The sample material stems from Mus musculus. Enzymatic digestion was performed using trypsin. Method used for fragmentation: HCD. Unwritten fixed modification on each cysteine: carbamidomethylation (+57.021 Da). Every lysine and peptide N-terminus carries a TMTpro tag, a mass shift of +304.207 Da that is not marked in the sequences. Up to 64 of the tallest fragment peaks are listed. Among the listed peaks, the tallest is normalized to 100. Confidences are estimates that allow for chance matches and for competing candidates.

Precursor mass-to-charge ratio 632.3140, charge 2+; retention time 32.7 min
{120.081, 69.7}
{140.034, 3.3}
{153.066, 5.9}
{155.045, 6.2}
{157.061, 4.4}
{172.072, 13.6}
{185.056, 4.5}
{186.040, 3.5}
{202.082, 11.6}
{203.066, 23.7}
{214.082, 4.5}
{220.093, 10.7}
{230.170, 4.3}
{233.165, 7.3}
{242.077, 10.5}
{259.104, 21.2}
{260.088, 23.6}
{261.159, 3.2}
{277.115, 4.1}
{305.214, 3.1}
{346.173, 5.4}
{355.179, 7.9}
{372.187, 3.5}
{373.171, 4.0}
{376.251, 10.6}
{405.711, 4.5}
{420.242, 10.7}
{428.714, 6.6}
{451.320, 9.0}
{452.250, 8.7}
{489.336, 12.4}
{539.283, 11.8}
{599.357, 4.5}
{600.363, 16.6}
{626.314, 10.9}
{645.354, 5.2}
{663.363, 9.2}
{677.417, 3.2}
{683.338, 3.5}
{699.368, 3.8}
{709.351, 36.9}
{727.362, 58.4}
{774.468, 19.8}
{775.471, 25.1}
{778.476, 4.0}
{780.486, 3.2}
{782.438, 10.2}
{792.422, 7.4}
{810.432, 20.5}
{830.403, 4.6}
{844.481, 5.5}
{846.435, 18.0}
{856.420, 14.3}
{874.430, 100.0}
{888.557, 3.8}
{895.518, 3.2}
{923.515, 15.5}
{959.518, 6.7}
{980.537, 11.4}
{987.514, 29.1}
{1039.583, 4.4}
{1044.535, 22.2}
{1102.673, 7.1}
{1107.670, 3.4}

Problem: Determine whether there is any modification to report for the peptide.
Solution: Yes. Mods: oxidation on M1.

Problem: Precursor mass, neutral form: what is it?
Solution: Subtract 1.00728 from the m/z and multiply the result by 2: 1262.613 Da.

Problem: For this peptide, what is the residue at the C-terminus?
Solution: Serine, i.e. S.

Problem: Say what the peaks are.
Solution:
  220.093 y2 +NS
  277.115 y3 +G
  452.250 b1 +M(ox)
  539.283 b2 +S
  626.314 b3 +S
  727.362 b4 +T
  874.430 b5 +F
  987.514 b6 +I
  1044.535 b7 +G
  202.082 y2-H2O
  203.066 y2-NH3
  259.104 y3-H2O
  260.088 y3-NH3
  372.187 y4-H2O
  373.171 y4-NH3
  663.363 b4-CH4SO
  709.351 b4-H2O
  810.432 b5-CH4SO
  856.420 b5-H2O
  923.515 b6-CH4SO
  980.537 b7-CH4SO
  699.368 a4
  846.435 a5
  959.518 a6
  172.072 int(GN)
  233.165 int(FI-CO)
  261.159 int(FI)
  120.081 imm(F)
  305.214 tag ion

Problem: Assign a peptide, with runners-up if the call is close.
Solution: {"M(ox)SSTFIGNS": 0.99}

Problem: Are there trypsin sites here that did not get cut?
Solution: None present.

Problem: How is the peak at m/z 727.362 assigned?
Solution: It is b4 at m/z 727.362: the first 4 residues (MSST), charge 1+.

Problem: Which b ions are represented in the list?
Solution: b1, b2, b3, b4, b5, b6 and b7.

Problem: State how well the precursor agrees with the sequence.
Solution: The expected m/z is 632.3141, making the error -0.2 ppm.